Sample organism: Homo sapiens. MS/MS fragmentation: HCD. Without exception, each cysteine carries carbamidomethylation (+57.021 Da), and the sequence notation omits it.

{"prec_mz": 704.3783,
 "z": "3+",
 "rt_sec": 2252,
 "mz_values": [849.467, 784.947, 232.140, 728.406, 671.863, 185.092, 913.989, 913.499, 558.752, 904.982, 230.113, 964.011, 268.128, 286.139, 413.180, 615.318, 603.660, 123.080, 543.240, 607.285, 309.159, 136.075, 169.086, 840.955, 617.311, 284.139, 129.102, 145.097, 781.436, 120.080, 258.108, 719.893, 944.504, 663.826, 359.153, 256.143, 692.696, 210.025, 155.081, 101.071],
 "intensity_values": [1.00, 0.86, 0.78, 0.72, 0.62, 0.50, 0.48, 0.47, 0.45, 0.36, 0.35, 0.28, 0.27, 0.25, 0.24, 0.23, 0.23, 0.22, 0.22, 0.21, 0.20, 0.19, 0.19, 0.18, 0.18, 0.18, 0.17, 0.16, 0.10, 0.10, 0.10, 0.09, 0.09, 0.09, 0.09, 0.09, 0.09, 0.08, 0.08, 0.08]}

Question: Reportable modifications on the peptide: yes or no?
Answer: Yes (acetylation on the N-terminus).

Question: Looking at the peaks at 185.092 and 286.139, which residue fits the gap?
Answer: The separation is 101.047, consistent with threonine (T) at residue mass 101.048.

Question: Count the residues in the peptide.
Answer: It has 18 residues.

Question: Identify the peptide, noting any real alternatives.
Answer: (ac)-AATQELLLQLQKDNRDGR
Reliability: near certain
Competing matches: none found

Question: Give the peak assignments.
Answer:
| m/z | ion |
|---|---|
| 232.140 | y2 |
| 617.311 | y5 |
| 309.159 | y5^2+ |
| 615.318 | y10^2+ |
| 671.863 | y11^2+ |
| 728.406 | y12^2+ |
| 784.947 | y13^2+ |
| 849.467 | y14^2+ |
| 913.499 | y15^2+ |
| 185.092 | b2 |
| 286.139 | b3 |
| 543.240 | b5 |
| 719.893 | y12-NH3^2+ |
| 840.955 | y14-NH3^2+ |
| 904.982 | y15-NH3^2+ |
| 268.128 | b3-H2O |
| 230.113 | int. TQ |
| 258.108 | int. QE |
| 359.153 | int. TQE |
| 101.071 | imm(Q) |